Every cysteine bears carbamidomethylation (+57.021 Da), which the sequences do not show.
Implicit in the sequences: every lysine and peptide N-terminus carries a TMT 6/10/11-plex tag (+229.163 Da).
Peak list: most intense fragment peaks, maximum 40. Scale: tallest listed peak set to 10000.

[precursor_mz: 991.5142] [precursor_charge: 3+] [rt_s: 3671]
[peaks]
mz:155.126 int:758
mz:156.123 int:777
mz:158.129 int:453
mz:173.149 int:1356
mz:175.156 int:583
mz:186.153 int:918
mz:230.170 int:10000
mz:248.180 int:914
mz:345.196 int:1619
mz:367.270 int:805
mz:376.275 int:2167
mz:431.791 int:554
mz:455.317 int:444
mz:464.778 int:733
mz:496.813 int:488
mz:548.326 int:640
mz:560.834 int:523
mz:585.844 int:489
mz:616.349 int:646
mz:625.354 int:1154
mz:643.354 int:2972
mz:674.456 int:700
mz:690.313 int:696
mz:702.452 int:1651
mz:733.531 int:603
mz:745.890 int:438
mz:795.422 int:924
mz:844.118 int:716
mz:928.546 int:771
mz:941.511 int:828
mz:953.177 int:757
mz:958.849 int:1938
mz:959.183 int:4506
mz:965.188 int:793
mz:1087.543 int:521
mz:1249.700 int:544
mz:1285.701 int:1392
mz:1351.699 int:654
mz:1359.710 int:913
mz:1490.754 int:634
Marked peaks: 230.170 -> tag ion | 959.183 -> prec-H3PO4+++ iso1 | 643.354 -> b7++ | 376.275 -> y1 | 958.849 -> prec-H3PO4+++ | 702.452 -> b2 | 345.196 -> b1 | 1285.701 -> b7 | 625.354 -> y6++ | 795.422 -> y10-H3PO4++ | 367.270 -> y2++ | 928.546 -> b4 | 464.778 -> b4++ | 674.456 -> a2 | 616.349 -> y6-H2O++ | 733.531 -> y2 | 431.791 -> y3++ | 1249.700 -> y6 | 560.834 -> y5++ | 585.844 -> b6++ | 455.317 -> int(KP) | 745.890 -> y9-H3PO4++
Match: DKPEIEDVGS[+79.9663]DEEEEKK
Estimated probability: 99%
Modified residues: phosphorylation on S10
Theoretical neutral mass: 2971.5086 Da
Cleavages seen: 10 of 16
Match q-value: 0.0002
Precursor neutral mass: 2971.521 Da

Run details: The material is from Homo sapiens. Sample details: strain: HuCCT1; material: biliary tract cancer cells; extract: IMAC phosphopeptide enrichment. The enzyme used for digestion was trypsin. Instrument | Q Exactive.